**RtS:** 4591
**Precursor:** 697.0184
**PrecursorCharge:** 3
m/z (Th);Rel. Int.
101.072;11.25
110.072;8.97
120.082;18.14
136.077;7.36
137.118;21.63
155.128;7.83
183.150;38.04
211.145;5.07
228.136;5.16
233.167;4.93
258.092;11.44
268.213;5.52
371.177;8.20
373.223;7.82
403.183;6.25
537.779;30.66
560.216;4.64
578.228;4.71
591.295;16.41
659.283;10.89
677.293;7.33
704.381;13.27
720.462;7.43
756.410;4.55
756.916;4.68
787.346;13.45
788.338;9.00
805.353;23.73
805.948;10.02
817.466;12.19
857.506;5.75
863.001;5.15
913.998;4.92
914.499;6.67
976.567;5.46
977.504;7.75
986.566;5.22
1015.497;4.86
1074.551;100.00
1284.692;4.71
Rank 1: GSQM(+15.99)GTVQPIPC(+57.02)LLSMPTR, 99%
Mods: oxidation on M4 and carbamidomethylation on C12
Elemental formula: C87H149N25O28S3
Theoretical neutral mass: 2088.0166 Da
Protein's organism: Homo sapiens
Peak assignments:
| m/z | ion |
|---|---|
| 373.22 | y3 |
| 591.30 | y5 |
| 704.38 | y6 |
| 817.47 | y7 |
| 977.50 | y8 |
| 1074.55 | y9 |
| 537.78 | y9^2+ |
| 1284.69 | y11 |
| 756.41 | y13^2+ |
| 578.23 | b6 |
| 677.29 | b7 |
| 805.35 | b8 |
| 1015.50 | b10 |
| 560.22 | b6-H2O |
| 659.28 | b7-H2O |
| 787.35 | b8-H2O |
| 788.34 | b8-NH3 |
| 183.15 | int(PI-CO) |
| 211.15 | int(PI) |
| 228.14 | int(VQ) |
| 258.09 | int(PC(+57.02)) |
| 371.18 | int(IPC(+57.02)) |
| 101.07 | imm(Q) |
| 756.92 | y13^2+ isotope |

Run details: This sample is of Homo sapiens origin. Sample conditions: extract: whole proteome; method: triplex SILAC (light/medium/heavy), basic reversed-phase fractionation, Q Exactive; silac mix: light DMSO, medium lenalidomide 1 uM, heavy lenalidomide 10 uM; fraction: 23. The digesting enzyme was trypsin. MS/MS fragmentation: HCD.